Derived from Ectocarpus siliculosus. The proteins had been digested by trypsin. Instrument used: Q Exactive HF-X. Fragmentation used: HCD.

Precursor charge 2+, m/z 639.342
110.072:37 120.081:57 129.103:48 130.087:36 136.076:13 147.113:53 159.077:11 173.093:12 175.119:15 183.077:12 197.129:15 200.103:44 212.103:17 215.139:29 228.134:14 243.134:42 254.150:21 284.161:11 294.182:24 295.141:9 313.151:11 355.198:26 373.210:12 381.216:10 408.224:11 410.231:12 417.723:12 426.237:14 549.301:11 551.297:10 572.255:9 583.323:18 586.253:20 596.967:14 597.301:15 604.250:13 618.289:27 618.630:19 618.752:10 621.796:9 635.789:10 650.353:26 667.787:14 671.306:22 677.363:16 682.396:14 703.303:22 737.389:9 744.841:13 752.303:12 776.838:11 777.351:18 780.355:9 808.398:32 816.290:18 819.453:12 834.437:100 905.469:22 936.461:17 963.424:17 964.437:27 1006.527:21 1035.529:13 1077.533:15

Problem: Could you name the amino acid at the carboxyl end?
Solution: Lysine [K].

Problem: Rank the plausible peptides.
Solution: ASLTAPSPATYAK
Conf.: confident, 99%
Other contenders: none close

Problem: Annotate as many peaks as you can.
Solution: y8+ at 834.44 | y1+ at 147.11 | y1-H2O+ at 129.10 | y1-NH3+ at 130.09 | y6+ at 650.35 | b4-H2O+ at 355.20 | y9+ at 905.47 | b3-H2O+ at 254.15 | y10+ at 1006.53 | b5-H2O+ at 426.24 | immonium Y at 136.08 | y8++ at 417.72 | b4+ at 373.21 | b2+ at 159.08 | y3+ at 381.22 | y11-H2O++ at 551.30 | y7+ at 737.39

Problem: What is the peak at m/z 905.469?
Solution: The peak at m/z 905.469 belongs to y9+, i.e. the last 9 residues (APSPATYAK), charge 1+.

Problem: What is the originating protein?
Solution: 3-ketoacyl-CoA reductase (Esi_0180_0009, D7FNT1), residues 289 to 301.